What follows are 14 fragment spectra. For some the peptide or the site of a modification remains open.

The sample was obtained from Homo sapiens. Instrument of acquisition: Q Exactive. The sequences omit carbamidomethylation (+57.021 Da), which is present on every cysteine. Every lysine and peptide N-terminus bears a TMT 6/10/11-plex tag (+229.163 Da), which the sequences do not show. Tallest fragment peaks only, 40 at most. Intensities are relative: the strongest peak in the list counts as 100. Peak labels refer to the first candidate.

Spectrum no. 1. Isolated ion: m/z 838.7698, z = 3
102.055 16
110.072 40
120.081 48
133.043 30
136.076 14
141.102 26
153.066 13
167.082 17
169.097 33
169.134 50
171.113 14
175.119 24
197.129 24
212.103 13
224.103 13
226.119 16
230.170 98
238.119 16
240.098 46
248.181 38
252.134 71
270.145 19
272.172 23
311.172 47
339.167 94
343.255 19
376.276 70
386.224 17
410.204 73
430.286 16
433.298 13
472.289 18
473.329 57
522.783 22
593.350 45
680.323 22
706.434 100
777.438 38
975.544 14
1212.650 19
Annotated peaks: no ion series assigned
Likeliest peptide: unidentified

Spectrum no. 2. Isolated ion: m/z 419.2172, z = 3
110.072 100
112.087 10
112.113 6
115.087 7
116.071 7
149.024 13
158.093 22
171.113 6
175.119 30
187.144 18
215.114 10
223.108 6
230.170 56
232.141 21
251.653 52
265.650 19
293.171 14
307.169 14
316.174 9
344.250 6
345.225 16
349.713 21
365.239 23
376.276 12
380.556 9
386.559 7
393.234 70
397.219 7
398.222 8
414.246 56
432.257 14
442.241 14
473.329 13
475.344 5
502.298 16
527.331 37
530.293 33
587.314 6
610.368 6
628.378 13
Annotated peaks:
  175.119 y1
  232.141 y2
  345.225 y3
  393.234 b1
  530.293 b2
  265.650 b2++
  316.174 b3++
  158.093 y1-NH3
  215.114 y2-NH3
  414.246 y4-H3PO4
  527.331 y5-H3PO4
  628.378 y6-H3PO4
  307.169 b3-H2O++
  365.239 a1
  502.298 a2
  386.559 precursor-H3PO4+++
  171.113 int. LG
  110.072 H immonium
  112.087 R-NH3 immonium
  230.170 whole tag
Likeliest peptide: YHTLS[Phospho]LGR
How sure: 0.95

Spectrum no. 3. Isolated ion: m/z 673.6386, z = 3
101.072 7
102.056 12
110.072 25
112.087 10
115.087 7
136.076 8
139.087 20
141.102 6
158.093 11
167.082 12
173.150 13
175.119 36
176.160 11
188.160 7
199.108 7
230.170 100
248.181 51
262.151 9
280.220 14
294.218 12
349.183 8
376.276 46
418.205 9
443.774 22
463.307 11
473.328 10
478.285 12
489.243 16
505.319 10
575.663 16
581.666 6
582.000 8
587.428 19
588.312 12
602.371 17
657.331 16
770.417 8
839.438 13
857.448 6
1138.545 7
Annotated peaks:
  175.119 y1
  262.151 y2
  349.183 y3
  587.428 b1
  294.218 b1++
  443.774 b4++
  158.093 y1-NH3
  418.205 y4-H3PO4
  489.243 y5-H3PO4
  588.312 y6-H3PO4
  478.285 b5-H3PO4++
  112.087 R-NH3 immonium
  230.170 whole tag
Likeliest peptide: KPSDS[Phospho]LS[Phospho]VAS[Phospho]SSR
How sure: 0.85
Alternative assignments: KPSDS[Phospho]LS[Phospho]VASS[Phospho]SR [0.05]

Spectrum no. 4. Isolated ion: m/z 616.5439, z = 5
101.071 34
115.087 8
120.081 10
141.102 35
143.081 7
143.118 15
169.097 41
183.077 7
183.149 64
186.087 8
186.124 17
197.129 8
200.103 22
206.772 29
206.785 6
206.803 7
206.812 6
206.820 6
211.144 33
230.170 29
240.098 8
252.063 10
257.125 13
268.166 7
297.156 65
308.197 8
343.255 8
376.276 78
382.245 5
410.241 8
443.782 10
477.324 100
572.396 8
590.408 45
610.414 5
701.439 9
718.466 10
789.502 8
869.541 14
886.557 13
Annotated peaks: no ion series assigned
Likeliest peptide: not identified

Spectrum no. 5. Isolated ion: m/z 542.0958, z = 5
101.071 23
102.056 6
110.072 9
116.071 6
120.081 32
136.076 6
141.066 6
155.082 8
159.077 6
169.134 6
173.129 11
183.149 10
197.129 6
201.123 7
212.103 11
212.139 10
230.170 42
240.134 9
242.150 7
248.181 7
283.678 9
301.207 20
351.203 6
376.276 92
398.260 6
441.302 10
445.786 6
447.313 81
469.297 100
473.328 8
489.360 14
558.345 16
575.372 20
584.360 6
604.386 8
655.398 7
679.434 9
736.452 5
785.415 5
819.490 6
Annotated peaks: no ion series assigned
Likeliest peptide: no confident match

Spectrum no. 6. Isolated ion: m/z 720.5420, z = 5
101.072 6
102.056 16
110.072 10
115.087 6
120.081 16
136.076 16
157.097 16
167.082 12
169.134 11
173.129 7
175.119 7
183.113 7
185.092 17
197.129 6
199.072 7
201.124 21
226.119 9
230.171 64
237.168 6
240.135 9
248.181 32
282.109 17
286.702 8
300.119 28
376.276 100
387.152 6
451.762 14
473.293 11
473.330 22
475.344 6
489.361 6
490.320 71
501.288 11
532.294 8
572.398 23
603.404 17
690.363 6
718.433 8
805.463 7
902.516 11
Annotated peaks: no ion series assigned
Likeliest peptide: no peptide assigned

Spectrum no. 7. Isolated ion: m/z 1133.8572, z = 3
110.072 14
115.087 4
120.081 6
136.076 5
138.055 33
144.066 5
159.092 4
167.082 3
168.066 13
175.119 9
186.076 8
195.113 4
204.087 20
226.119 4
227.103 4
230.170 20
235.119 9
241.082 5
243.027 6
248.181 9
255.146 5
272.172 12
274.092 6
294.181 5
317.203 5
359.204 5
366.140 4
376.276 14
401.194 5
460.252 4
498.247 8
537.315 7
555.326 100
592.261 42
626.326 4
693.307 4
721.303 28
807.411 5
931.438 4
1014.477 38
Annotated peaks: no ion series assigned
Likeliest peptide: none found

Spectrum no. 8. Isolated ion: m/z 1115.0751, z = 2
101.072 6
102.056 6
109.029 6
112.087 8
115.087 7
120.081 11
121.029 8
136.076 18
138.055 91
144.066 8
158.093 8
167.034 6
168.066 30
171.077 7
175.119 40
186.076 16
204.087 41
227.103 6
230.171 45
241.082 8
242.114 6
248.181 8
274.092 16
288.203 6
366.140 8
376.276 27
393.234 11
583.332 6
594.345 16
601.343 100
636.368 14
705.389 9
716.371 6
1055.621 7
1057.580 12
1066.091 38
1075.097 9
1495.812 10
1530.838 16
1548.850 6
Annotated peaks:
  175.119 y1
  288.203 y2
  601.343 y5
  716.371 y6
  1055.621 y9
  393.234 b1
  636.368 b3
  158.093 y1-NH3
  705.389 b4-H3PO4
  1530.838 b11-H3PO4
  1066.091 precursor-H3PO4++
  101.072 Q immonium
  102.056 E immonium
  112.087 R-NH3 immonium
  136.076 Y immonium
  230.171 whole tag
Likeliest peptide: YSRS[Phospho]LEELLLDANQLR
How sure: 0.90
Alternative assignments: YS[Phospho]RSLEELLLDANQLR [0.05]

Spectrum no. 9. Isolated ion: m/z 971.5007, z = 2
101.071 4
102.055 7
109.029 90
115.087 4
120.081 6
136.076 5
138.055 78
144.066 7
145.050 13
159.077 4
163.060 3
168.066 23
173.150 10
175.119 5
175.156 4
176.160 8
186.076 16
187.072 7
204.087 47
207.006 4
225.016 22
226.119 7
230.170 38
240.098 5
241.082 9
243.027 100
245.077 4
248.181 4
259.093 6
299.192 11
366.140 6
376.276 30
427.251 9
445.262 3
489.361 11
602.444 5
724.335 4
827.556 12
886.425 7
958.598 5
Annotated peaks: no ion series assigned
Likeliest peptide: no peptide assigned

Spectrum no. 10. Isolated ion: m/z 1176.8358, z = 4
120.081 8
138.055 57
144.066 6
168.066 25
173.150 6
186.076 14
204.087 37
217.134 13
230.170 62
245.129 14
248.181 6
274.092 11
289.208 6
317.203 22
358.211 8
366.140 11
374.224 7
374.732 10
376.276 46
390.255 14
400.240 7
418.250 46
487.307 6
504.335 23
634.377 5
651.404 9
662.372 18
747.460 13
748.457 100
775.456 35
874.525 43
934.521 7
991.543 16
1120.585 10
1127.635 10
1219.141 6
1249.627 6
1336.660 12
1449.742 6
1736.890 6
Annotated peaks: no ion series assigned
Likeliest peptide: unassigned

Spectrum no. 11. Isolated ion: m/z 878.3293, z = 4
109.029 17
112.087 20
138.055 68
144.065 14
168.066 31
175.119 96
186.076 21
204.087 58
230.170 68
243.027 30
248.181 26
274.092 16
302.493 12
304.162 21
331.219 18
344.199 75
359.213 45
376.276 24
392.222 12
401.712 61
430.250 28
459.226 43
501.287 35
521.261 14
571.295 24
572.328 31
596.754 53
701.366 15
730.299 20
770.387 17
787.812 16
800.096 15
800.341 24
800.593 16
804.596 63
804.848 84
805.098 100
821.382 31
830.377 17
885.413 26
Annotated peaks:
  175.119 y1
  304.162 y2
  344.199 y5++
  401.712 y6++
  459.226 y7++
  596.754 y9++
  359.213 b1
  430.250 b2
  501.287 b3
  572.328 b4
  701.366 b5
  571.295 y4-NH3
  770.387 b6-H3PO4
  885.413 b7-H3PO4
  521.261 b8-H3PO4++
  821.382 b13-H3PO4++
  331.219 a1
  112.087 R-NH3 immonium
  230.170 whole tag
Likeliest peptide: EAAAES[Phospho]DRELNEDDS[Phospho]T[Phospho]DCDDDVQRER as its M+1 isotope
How sure: 0.98

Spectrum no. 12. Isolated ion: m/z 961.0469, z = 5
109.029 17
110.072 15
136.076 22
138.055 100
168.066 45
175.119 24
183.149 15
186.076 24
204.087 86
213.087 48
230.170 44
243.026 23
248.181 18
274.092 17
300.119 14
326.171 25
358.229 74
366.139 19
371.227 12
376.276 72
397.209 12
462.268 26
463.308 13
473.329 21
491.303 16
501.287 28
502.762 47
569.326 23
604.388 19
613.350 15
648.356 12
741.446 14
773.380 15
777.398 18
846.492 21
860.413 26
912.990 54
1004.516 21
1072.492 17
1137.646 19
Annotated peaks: no ion series assigned
Likeliest peptide: unassigned

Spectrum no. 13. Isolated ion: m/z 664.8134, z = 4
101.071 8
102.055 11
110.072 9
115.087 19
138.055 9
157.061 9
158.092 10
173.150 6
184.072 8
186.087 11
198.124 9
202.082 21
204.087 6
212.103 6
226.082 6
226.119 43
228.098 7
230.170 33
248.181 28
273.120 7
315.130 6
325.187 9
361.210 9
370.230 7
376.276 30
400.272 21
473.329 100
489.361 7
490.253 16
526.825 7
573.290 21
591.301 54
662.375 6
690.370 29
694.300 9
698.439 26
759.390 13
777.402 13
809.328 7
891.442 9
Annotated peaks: no ion series assigned
Likeliest peptide: none found

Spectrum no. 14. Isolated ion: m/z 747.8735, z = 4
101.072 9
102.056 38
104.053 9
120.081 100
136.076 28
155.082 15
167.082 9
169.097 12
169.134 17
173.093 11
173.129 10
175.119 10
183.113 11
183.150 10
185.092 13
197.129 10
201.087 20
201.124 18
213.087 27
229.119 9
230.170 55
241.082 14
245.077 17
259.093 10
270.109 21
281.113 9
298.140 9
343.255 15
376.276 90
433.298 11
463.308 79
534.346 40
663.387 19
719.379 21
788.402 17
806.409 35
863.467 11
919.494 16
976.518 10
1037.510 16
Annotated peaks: no ion series assigned
Likeliest peptide: none found